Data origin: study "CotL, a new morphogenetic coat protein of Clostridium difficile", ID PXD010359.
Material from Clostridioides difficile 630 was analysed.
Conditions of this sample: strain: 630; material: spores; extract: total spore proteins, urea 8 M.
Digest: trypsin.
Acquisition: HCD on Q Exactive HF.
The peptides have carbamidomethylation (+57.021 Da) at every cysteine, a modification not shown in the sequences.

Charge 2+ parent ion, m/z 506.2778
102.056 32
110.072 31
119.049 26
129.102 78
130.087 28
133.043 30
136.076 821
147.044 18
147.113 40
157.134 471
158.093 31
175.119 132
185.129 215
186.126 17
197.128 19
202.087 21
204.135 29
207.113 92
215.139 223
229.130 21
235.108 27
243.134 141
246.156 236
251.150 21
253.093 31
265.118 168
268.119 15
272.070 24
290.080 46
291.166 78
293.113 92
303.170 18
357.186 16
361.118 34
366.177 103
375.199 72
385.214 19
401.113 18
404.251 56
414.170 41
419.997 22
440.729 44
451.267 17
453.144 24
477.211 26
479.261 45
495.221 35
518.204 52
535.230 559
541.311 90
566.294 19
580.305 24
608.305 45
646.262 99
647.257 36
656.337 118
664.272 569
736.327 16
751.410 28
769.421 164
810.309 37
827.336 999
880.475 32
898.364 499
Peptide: IEIDHISGK (confidence 0.99)
Modified residues: none | Formula: C44H74N12O15 | Intensity explained: 17% | Bonds covered: 7 of 8 | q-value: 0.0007 | Protein: 5-nitroimidazole antibiotic resistance protein (CD630_14590, Q18BX7) | Location: 143-151 | Species: Clostridioides difficile | Observed mass: 1010.541 Da
Peak assignments: 102.06: E immonium, 110.07: H immonium, 129.10: y1-H2O, 130.09: y1-NH3, 147.11: y1, 186.13: y2-H2O, 204.14: y2, 215.14: a2, 243.13: b2, 291.17: y3, 385.21: y7^2, 404.25: y4, 440.73: y8-H2O^2, 541.31: y5, 608.31: b5, 656.34: y6, 751.41: y7-H2O, 769.42: y7